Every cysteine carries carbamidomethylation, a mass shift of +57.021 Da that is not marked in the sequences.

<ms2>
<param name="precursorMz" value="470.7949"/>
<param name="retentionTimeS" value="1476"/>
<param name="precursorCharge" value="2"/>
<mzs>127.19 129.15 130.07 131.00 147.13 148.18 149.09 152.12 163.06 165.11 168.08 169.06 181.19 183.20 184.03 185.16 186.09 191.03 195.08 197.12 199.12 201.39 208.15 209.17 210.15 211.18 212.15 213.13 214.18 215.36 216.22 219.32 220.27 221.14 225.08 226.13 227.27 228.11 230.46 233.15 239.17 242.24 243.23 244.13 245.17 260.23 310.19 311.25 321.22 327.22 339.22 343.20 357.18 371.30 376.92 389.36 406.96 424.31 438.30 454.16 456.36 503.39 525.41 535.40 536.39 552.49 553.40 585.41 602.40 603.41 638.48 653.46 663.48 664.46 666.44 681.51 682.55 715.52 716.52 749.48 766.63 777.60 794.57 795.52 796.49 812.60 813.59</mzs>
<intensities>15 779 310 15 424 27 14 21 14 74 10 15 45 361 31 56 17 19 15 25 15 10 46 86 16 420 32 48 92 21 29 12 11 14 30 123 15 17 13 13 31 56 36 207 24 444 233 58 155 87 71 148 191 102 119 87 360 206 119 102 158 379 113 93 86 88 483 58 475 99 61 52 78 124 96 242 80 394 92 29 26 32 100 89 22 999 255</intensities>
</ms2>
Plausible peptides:
1. KPLVNELK | 99%
Mods: none
Molecular formula: C43H77N11O12
Theoretical neutral mass: 939.5753 Da
Error: -0.1 ppm
Intensity explained: 59%
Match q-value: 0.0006
Source protein: Peptide hydrolase (FOXG_09102, A0A0J9VAF2)
Residues: 20-27
Measured neutral mass: 939.575 Da
Residues whose order the peaks leave open: none
Fragment annotation:
  129.15 y1-H2O
  147.13 y1
  208.15 b2-H2O
  209.17 b2-NH3
  226.13 b2
  242.24 y2-H2O
  260.23 y2
  321.22 b3-H2O
  339.22 b3
  371.30 y3-H2O
  389.36 y3
  406.96 y7²⁺
  438.30 b4
  503.39 y4
  535.40 b5-NH3
  552.49 b5
  585.41 y5-NH3
  602.40 y5
  603.41 y5 13C
  653.46 a6
  663.48 b6-H2O
  664.46 b6-NH3
  681.51 b6
  682.55 b6 13C
  715.52 y6
  716.52 y6 13C
  777.60 b7-NH3
  794.57 b7
  812.60 y7
  813.59 y7 13C

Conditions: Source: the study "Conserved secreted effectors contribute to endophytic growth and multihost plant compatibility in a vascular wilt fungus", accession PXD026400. In terms of species, the sample is from Fusarium oxysporum f. sp. lycopersici 4287. Recorded for this sample: strain: 4287; extract: secreted proteins, 3 kDa cutoff concentrate, in-gel trypsin digest. Digestion enzyme: trypsin. Note that the instrument was LTQ Orbitrap Elite. MS2 resolution: low (0.5 m/z tolerance).